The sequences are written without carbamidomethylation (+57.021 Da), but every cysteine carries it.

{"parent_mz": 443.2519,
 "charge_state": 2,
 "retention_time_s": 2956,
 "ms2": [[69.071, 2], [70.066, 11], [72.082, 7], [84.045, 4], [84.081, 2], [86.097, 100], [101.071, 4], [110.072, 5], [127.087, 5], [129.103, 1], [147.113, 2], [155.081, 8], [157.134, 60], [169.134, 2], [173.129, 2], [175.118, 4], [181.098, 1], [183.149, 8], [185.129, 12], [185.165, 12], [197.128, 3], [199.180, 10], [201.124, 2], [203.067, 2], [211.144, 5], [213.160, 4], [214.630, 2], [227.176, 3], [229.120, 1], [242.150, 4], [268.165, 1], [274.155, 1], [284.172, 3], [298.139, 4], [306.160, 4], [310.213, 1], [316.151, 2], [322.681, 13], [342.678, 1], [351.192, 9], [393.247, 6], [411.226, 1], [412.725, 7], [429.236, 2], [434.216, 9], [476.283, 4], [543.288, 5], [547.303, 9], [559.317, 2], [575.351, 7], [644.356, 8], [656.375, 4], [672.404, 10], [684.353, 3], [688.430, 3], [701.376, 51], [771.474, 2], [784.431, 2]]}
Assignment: AIGPIQMR - confident, 99%
Formula: C38H68N12O10S
Mass error: -1.1 ppm
Intensity explained: 72%
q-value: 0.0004
Order taken from the database: A1-I2
Annotated peaks: 86.097 [immonium L/I], 157.134 [a2], 701.376 [y6], 322.681 [y5 2+], 185.129 [b2], 70.066 [immonium P], 434.216 [y3], 547.303 [y4], 351.192 [y6 2+], 183.149 [int. PI-CO], 155.081 [int. GP], 644.356 [y5], 127.087 [int. GP-CO], 211.144 [int. PI], 175.118 [y1], 242.150 [b3], 101.071 [immonium Q], 84.045 [immonium Q-NH3], 306.160 [y2], 684.353 [y6-NH3], 342.678 [y6-NH3 2+], 274.155 [y4 2+], 268.165 [int. IGP]

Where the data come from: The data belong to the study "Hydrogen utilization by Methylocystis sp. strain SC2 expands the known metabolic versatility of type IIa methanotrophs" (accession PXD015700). The analysed material came from Methylocystis hydrogenophila. Recorded for this sample: strain: SC2; material: cells. The digestion used trypsin. Mass spectrometer: Q Exactive.